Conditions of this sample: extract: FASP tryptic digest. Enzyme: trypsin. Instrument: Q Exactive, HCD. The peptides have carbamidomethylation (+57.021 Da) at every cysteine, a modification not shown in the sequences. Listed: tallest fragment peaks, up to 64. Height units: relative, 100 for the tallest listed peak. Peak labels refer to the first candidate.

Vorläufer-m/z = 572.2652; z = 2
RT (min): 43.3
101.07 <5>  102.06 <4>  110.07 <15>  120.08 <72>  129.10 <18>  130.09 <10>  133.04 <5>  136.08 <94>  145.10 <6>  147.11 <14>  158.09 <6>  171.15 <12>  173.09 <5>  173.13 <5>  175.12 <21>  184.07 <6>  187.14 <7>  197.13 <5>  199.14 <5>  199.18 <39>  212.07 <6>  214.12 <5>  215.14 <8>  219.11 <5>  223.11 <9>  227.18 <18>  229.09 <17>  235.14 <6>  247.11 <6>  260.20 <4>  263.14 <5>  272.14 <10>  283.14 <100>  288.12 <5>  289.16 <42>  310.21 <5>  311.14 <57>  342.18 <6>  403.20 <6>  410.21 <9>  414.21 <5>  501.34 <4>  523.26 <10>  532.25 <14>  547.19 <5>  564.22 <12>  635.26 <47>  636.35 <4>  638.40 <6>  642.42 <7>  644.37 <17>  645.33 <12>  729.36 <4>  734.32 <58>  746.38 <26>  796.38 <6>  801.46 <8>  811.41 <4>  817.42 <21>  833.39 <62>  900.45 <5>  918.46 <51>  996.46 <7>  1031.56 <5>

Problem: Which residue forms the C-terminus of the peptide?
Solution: Arginine, symbol R.

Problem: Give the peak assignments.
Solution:
120.08	imm(F)
133.04	imm(C(cam))
136.08	imm(Y)
158.09	y1-17
171.15	int VV-28
175.12	y1
199.14	int VV
235.14	int YV-28
263.14	int YV
272.14	y2-17
283.14	a2
289.16	y2
311.14	b2
410.21	b3
547.19	y4-17
564.22	y4
635.26	y5
734.32	y6
833.39	y7
996.46	y8

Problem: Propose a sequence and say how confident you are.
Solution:
1. FYVVACDNR | almost certain
Probably mixed in: ILTATIENNR (2+), giving b2 227.18, y3 403.20, y4 532.25, y5 645.33, y6 746.38, y7 817.42, y8 918.46